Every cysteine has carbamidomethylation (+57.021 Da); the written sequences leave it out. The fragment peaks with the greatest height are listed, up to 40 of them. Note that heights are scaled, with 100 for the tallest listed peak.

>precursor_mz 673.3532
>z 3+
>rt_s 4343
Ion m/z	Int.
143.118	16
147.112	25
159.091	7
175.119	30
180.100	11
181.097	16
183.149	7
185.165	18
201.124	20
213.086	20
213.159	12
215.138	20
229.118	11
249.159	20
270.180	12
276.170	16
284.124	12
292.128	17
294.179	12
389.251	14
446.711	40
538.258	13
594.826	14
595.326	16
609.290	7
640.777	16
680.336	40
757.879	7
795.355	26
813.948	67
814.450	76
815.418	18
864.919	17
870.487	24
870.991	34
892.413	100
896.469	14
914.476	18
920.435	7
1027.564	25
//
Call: VLEDKELSLVPDAATFDR
ID confidence: 99%
Next best: nothing close
Modifications: none | Calculated monoisotopic mass: 2017.0368 Da | Precursor mass error: +0.5 ppm | Explained intensity: 40% | Species: Nasonia vitripennis | Neutral mass: 2017.038 Da | Residues the ladder does not order: V1-L2, E3-S8, T15-D17
Identified fragments:
175.119,y1
185.165,a2
213.159,b2
284.124,internal PDA
446.711,y8++
538.258,y4
609.290,y5
680.336,y6
795.355,y7
892.413,y8
896.469,b8-H2O
914.476,b8
1027.564,b9

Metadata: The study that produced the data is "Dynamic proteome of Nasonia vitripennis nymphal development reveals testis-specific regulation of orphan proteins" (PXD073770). Organism of origin: Nasonia vitripennis. Proteins were subjected to digestion with trypsin. The measurements were made on Q Exactive HF.